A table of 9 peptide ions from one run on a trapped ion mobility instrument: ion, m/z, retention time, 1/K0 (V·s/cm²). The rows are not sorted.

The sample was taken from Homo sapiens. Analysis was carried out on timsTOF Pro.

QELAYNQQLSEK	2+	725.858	35.8	1.001
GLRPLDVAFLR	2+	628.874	66.2	0.967
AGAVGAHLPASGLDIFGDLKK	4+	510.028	69.5	0.854
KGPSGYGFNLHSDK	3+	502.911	28.4	0.810
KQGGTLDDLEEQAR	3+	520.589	35.8	0.808
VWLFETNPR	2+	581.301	63.5	0.927
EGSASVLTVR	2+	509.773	34.4	0.842
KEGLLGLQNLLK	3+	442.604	68.5	0.769
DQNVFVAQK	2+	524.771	32.4	0.857